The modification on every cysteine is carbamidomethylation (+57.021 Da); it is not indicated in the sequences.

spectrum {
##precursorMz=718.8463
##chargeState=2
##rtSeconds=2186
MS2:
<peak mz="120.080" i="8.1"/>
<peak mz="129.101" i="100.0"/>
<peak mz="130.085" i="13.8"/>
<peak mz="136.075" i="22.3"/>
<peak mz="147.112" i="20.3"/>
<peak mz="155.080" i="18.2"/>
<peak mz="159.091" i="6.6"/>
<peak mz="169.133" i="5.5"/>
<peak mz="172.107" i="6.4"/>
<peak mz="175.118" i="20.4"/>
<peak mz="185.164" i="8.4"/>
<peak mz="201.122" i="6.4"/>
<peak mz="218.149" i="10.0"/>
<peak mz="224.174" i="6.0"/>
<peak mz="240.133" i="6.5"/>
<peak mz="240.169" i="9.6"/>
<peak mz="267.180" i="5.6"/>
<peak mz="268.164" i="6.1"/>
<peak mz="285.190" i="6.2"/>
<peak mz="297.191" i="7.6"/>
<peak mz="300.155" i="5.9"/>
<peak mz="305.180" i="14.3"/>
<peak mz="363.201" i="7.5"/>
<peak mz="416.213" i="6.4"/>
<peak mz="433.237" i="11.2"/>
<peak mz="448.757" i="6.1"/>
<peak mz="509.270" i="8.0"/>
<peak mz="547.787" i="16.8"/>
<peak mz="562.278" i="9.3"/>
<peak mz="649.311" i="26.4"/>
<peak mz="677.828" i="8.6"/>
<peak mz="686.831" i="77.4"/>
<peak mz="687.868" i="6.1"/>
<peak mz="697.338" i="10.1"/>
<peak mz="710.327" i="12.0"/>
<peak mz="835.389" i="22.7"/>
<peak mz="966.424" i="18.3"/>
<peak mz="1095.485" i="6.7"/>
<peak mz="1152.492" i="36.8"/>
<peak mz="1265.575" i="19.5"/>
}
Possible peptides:
1) [Carbamyl]-KLGEMWSEQSAK (very strong, 99%)
Modified residues: carbamylation on the N-terminus
Chemical formula: C61H97N17O21S
Calculated monoisotopic mass: 1435.6766 Da
Error: +1.0 ppm
Cleavages seen: 10 of 11
From protein: High mobility group protein B2 (HMGB2, P26583)
Location: 128-139
Precursor neutral mass: 1435.678 Da
Stretches of unproven order: G3-E4
Identified fragments: y1-H2O 129.101 | y1-NH3 130.085 | y1 147.112 | immonium W 159.091 | b1 172.107 | y2-NH3 201.122 | y2 218.149 | b2-H2O 267.180 | b2-NH3 268.164 | b2 285.190 | int(LGE) 300.155 | y3 305.180 | y4-NH3 416.213 | y4 433.237 | y5 562.278 | y6 649.311 | precursor-NH3++ 710.327 | y7 835.389 | y8 966.424 | y10 1152.492 | y11 1265.575

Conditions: Sampled organism(s): Homo sapiens. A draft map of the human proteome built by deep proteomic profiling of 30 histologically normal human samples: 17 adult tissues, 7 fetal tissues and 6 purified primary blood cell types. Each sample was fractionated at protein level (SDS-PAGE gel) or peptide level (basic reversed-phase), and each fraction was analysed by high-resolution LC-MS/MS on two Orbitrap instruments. The sample: clinical group: histologically normal; time: fetal; material: heart; extract: basic reversed-phase peptide fractionation; method: basic reversed-phase fractionation, LTQ Orbitrap Elite; fraction: 19. Protease for the digest: trypsin. Fragmentation: HCD.